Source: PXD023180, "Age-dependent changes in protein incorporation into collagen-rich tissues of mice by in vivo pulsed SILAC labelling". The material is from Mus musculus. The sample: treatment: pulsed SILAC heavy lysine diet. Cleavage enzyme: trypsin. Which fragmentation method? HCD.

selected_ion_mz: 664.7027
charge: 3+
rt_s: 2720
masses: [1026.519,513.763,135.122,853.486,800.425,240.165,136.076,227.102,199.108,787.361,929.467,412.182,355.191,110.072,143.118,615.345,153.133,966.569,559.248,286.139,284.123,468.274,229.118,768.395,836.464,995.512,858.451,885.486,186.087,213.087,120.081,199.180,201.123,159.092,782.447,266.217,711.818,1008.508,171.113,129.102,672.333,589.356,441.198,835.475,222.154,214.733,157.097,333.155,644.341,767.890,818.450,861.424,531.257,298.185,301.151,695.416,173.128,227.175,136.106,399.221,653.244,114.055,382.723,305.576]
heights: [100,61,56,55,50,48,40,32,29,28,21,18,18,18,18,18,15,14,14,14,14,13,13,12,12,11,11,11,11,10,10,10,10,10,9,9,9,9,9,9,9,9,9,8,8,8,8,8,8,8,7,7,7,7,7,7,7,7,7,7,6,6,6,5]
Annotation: 153.133 y1 +K[Label:13C(6)]; 240.165 y2 +S; 355.191 y3 +D; 468.274 y4 +I; 615.345 y5 +F; 800.425 y7 +GQ; 929.467 y8 +E; 1026.519 y9 +P; 513.763 y9++; 298.185 b2 +YK[Label:13C(6)]; 695.416 b6; 782.447 b7 +S; 853.486 b8 +A; 966.569 b9 +I; 135.122 y1-H2O; 136.106 y1-NH3; 222.154 y2-H2O; 1008.508 y9-H2O; 382.723 b7-H2O++; 835.475 b8-H2O; 836.464 b8-NH3; 186.087 internal NA; 199.108 internal PE-CO; 201.123 internal ID-CO; 227.102 internal PE; 229.118 internal ID; 284.123 internal PEG; 333.155 internal GQF; 412.182 internal PEGQ; 559.248 internal PEGQF; 672.333 internal PEGQFI; 120.081 immonium F; 136.076 immonium Y
Peptide call: YK[Label:13C(6)]VLNASAIPEGQFIDSK[Label:13C(6)] 99%
Mods: a heavy SILAC label on K2 and a heavy SILAC label on K18
Molecular formula: C78[13C]12H142N22O28
Calculated monoisotopic mass: 1991.0767 Da
Explained intensity: 71%
Bonds covered: 12 of 17
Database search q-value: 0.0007
Order not fixed by the main ion series: Y1-K2, V3-A6, G12-Q13